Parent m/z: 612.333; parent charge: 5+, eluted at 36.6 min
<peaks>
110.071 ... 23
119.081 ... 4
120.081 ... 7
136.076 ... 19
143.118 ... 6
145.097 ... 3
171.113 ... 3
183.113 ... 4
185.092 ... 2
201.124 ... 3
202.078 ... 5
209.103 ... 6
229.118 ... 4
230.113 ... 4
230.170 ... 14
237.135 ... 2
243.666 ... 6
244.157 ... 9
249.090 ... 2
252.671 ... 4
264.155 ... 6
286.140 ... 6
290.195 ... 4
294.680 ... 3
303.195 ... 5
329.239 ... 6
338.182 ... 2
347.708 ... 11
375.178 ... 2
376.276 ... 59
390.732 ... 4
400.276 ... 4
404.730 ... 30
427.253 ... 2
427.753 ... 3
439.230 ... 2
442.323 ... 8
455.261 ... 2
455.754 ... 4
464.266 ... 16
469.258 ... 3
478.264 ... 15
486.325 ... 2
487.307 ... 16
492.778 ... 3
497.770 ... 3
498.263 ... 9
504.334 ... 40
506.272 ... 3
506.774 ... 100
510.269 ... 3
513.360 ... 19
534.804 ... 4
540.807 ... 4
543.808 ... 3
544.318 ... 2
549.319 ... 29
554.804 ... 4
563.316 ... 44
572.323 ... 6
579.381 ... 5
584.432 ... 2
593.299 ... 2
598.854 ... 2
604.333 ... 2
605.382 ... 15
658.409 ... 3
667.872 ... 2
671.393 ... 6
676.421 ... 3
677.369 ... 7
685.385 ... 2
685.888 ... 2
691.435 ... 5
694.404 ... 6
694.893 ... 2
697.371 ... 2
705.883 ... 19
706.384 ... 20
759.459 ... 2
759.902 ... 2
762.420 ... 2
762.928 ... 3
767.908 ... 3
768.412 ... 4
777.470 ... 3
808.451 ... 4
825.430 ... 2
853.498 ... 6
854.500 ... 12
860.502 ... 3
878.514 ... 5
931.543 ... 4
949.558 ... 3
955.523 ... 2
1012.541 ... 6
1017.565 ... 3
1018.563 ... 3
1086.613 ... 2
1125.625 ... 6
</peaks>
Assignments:
| m/z | ion |
|---|---|
| 506.77 | b7^2 |
| 376.28 | y1 |
| 563.32 | b8^2 |
| 504.33 | y2 |
| 404.73 | b5^2 |
| 110.07 | imm. H |
| 706.38 | b11^2 iso1 |
| 705.88 | b11^2 |
| 487.31 | y2-17 |
| 605.38 | y3 |
| 478.26 | b6^2 |
| 230.17 | tag ion |
| 347.71 | b4^2 |
| 244.16 | y2-17^2 |
| 498.26 | b7-17^2 |
| 442.32 | b2 |
| 677.37 | b10^2 |
| 120.08 | imm. F |
| 329.24 | b1 |
| 1012.54 | b7 |
| 694.40 | b4 |
| 143.12 | GI-28 internal |
| 209.10 | HA internal |
| 286.14 | VEG internal |
| 1125.63 | b8 |
| 303.20 | y3^2 |
| 878.51 | y6 |
| 579.38 | b3 |
| 252.67 | y2^2 |
| 229.12 | VE internal |
| 534.80 | y8-18^2 |
| 183.11 | TV-18 internal |
| 808.45 | b5 |
| 554.80 | b8-17^2 |
| 290.20 | b3^2 |
| 230.11 | TQ internal |
| 931.54 | y7-18 |
| 768.41 | y12^2 iso1 |
| 860.50 | y6-18 |
| 949.56 | y7 |
| 171.11 | GI internal |
| 676.42 | y4 |
| 469.26 | b6-18^2 |
| 543.81 | y8^2 |
| 777.47 | y5 |
| 497.77 | b7-18^2 |
| 762.93 | b12^2 iso1 |
| 767.91 | y12^2 |
| 201.12 | TV internal |
| 294.68 | y3-17^2 |
| 658.41 | y4-18 |
| 439.23 | TTVH internal |
| 486.33 | y2-18 |
| 685.89 | y11-18^2 iso1 |
| 685.39 | y11-18^2 |
| 1086.61 | y8 |
| 237.14 | VH internal |
| 338.18 | TVH internal |
| 697.37 | b11-17^2 |
| 955.52 | b6 |
| 604.33 | b9-17^2 |
| 249.09 | M[Oxidation]T internal |
| 762.42 | b12^2 |
| 759.46 | y5-18 |
Assignment: [TMT6plex]-VIHDNFGIVEGLM[Oxidation]TTVHATTATQK[TMT6plex] - firm
PTMs: a TMT 6/10/11-plex tag on the N-terminus, oxidation on M13 and a TMT 6/10/11-plex tag on K24
Molecular formula: C129[13C]8H223N33[15N]2O41S
Calculated mass: 3056.6371 Da
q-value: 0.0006

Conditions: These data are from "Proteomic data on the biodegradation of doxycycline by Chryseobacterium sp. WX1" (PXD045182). Sample species: Chryseobacterium sp. P567. Experimental condition: strain: WX1; material: cells; time: 24 h; medium: doxycycline degradation medium. Digestion of the proteins employed trypsin. The instrument in this experiment was Orbitrap Exploris 480; ions were fragmented by HCD.